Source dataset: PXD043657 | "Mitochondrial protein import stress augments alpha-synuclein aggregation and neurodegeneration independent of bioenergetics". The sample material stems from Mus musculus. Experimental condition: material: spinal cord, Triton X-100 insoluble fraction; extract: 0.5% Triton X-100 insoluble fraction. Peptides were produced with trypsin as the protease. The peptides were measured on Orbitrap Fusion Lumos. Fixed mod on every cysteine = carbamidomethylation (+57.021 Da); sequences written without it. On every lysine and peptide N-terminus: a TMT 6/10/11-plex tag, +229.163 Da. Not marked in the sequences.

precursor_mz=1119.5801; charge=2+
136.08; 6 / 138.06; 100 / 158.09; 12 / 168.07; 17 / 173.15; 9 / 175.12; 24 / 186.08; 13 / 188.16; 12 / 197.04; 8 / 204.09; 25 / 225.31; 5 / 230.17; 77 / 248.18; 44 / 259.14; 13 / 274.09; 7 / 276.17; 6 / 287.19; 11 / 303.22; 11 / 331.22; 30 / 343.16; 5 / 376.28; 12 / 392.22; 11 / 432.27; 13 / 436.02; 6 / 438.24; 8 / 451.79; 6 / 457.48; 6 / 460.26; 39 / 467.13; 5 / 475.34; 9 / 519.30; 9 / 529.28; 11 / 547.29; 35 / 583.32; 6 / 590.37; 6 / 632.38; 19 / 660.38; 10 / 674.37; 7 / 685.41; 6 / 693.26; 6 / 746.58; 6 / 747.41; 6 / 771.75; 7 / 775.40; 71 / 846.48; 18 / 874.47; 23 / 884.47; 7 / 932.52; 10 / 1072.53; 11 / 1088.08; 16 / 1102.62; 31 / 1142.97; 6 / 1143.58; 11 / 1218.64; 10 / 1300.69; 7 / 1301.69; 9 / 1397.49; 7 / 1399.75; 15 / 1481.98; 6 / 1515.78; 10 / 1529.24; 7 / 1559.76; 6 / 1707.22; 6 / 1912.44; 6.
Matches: {"TESIDVM(ox)DAVGSNIVVSTR": "99%"}
Precursor mass error: +2.0 ppm
Intensity explained: 54%
Cleavages seen: 10 of 18
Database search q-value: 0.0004
Order not fixed by the main ion series: M7-D8, A9-V10, G11-S17
Fragment ions: 230.17 = intact tag, 775.40 = b5, 460.26 = b2, 547.29 = b3, 1102.62 = y11, 331.22 = b1, 175.12 = y1, 874.47 = b6, 632.38 = a4, 846.48 = a6, 1399.75 = y14-CH4SO, 432.27 = a2, 259.14 = y2-NH3, 158.09 = y1-NH3, 1072.53 = b8-CH4SO, 529.28 = b3-H2O, 303.22 = a1, 1143.58 = b9-CH4SO, 932.52 = y9, 660.38 = b4, 1301.69 = y13-CH4SO M+1, 519.30 = a3, 1300.69 = y13-CH4SO, 747.41 = a5, 276.17 = y2, 343.16 = int DAVG